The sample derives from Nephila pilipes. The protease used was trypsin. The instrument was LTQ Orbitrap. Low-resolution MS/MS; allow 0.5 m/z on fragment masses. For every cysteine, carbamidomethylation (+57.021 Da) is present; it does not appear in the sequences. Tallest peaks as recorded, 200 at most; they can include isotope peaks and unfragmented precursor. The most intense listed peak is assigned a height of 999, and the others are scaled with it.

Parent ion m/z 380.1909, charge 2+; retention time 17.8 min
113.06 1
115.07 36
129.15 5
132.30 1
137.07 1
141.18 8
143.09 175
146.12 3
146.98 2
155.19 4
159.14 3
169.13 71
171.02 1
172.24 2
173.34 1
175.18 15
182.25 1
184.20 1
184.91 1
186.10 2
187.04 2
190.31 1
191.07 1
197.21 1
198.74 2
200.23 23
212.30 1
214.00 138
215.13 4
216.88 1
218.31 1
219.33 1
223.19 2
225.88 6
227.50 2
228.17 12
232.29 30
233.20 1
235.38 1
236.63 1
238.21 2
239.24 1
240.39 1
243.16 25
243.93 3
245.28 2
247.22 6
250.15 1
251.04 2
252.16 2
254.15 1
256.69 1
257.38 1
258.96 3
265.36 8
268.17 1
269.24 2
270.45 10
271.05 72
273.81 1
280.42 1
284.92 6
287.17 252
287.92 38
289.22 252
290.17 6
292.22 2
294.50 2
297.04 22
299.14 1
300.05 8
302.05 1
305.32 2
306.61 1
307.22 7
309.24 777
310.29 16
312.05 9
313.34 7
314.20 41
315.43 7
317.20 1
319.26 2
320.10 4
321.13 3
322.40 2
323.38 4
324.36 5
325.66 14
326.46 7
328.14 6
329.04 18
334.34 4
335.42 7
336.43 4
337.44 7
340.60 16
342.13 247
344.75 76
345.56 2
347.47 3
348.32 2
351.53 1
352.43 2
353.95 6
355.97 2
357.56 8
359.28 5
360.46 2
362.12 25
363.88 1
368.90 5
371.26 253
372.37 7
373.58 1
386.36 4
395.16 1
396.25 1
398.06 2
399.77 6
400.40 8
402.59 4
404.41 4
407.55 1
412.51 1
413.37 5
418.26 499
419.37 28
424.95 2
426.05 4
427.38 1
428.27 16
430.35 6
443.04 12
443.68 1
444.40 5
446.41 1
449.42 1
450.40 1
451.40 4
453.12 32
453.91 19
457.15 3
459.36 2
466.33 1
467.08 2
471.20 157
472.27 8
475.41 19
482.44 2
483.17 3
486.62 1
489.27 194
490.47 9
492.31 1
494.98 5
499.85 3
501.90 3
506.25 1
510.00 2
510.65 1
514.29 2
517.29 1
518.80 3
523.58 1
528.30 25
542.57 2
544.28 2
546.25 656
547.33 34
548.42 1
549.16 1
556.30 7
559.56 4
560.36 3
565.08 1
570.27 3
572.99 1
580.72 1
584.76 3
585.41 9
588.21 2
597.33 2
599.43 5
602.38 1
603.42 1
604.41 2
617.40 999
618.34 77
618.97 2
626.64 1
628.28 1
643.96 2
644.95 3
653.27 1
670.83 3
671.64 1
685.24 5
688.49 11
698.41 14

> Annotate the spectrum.
y2 +GR at 232.29, y3 +G at 289.22, y4 +E at 418.26, y5 +A at 489.27, y6 +G at 546.25, y7 +A at 617.40, y7++ at 309.24, y8++ +A at 344.75, b2 +AA at 143.09, b3 +A at 214.00, b5 +GA at 342.13, b6 +E at 471.20, a2 at 115.07, a4 at 243.16, a5 at 314.20, precursor-H2O++ at 371.26, y4 M+1 at 419.37, b6 M+1 at 472.27, y6 M+1 at 547.33, y7 M+1 at 618.34

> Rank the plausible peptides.
AAAGAEGGR (very strong)

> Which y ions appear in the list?
y2, y3, y4, y5, y6, y7 and y8.